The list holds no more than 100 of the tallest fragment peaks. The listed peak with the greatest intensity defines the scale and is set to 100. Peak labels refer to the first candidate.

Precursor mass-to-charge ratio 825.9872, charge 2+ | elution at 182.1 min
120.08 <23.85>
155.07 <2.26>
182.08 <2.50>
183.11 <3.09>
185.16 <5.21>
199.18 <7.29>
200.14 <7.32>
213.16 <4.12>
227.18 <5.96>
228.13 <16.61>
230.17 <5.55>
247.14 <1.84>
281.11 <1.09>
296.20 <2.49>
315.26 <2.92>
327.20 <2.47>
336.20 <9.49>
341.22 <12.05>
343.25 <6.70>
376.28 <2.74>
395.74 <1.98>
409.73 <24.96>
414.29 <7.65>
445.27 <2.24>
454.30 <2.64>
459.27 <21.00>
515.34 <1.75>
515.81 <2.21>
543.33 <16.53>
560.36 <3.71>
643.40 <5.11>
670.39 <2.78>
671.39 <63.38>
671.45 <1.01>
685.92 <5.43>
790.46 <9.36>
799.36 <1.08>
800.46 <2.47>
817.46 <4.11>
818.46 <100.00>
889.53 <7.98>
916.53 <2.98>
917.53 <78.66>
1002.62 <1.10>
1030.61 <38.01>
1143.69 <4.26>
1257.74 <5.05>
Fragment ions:
| m/z | ion |
|---|---|
| 182.08 | y1+ +Y |
| 343.25 | b1+ +[TMT6plex]-L |
| 414.29 | b2+ +A |
| 543.33 | b3+ +E |
| 671.39 | b4+ +Q |
| 818.46 | b5+ +F |
| 917.53 | b6+ +V |
| 1030.61 | b7+ +L |
| 1143.69 | b8+ +L |
| 1257.74 | b9+ +N |
| 315.26 | a1+ |
| 515.34 | a3+ |
| 643.40 | a4+ |
| 790.46 | a5+ |
| 889.53 | a6+ |
| 1002.62 | a7+ |
| 185.16 | int(VL-CO) |
| 199.18 | int(LL-CO) |
| 200.14 | int(LN-CO) |
| 213.16 | int(VL) |
| 227.18 | int(LL) |
| 228.13 | int(LN) |
| 247.14 | int(FV) |
| 327.20 | int(NLV) |
| 341.22 | int(LLN) |
| 454.30 | int(LLNL) |
| 120.08 | F immonium |
| 230.17 | cleaved tag |
Best hit: [TMT6plex]-LAEQFVLLNLVY
Conf.: 99%
Competing matches: none in contention
Precursor mass error: +0.2 ppm
Share of listed intensity explained: 82%
Cleavages seen: 10 of 11
Source protein: Anterior gradient protein 2 homolog (AGR2, O95994)
Residues: 100-111
Species: Homo sapiens
Observed mass: 1649.960 Da
Termini: one end was not made by the enzyme

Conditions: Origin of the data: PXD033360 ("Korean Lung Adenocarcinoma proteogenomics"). The sample was taken from Homo sapiens. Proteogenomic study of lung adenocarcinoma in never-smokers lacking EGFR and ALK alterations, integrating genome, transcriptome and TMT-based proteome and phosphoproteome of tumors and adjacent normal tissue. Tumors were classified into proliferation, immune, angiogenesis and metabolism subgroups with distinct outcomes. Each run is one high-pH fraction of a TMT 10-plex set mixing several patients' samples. Sample details: material: lung tissue; clinical group: never-smoker lung adenocarcinoma without EGFR or ALK alteration; extract: tryptic peptides, high-pH reversed-phase fraction, global proteome; fraction: 21. The proteins were cleaved with trypsin. The spectra come from Q Exactive, and fragmentation was by HCD.